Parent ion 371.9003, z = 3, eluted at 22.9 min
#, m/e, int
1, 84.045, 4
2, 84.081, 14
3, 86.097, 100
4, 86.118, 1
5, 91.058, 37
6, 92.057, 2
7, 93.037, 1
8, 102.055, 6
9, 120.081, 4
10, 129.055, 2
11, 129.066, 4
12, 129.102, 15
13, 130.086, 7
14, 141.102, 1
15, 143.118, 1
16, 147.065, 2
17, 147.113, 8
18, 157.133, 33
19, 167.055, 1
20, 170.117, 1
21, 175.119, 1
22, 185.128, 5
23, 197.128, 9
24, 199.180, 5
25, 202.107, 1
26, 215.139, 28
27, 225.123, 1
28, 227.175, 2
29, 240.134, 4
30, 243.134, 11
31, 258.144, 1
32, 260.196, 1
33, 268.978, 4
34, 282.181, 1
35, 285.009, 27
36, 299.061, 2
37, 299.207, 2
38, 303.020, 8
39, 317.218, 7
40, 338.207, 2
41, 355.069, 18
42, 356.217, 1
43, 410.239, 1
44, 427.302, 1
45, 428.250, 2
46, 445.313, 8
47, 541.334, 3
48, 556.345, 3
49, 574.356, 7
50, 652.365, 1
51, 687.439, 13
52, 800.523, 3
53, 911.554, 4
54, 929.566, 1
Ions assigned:
84.045 immonium E-H2O
84.081 immonium K-NH3
86.097 immonium L/I
102.055 immonium E
129.102 y1-H2O
130.086 y1-NH3
147.113 y1
157.133 a2
185.128 b2
199.180 IL-CO internal
215.139 LE-CO internal
225.123 LE-H2O internal
227.175 IL internal
240.134 EK-H2O internal
243.134 LE internal
258.144 EK internal
260.196 y2
299.207 y3-H2O
317.218 y3
338.207 LEI-H2O internal
356.217 LEI internal
427.302 y4-H2O
428.250 LEKG internal
445.313 y4
556.345 y5-H2O
574.356 y5
687.439 y6
800.523 y7
911.554 y8-H2O
929.566 y8
Leading candidate: ALEILEKGLK (99%)
PTMs: none
Monoisotopic mass: 1112.6805 Da
Backbone bonds with an ion: 8 of 9
Protein's organism: Plasmodium falciparum
Order not shown by the fragments: A1-L2

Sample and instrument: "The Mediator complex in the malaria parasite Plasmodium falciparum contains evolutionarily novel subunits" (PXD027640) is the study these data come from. Sample origin: Plasmodium falciparum 3D7. Conditions of this sample: strain: 3D7; genotype: PfMed31 HA-tagged; treatment: bait: PfMed31-HA. The peptides result from digestion with trypsin. Spectrometer: Q Exactive.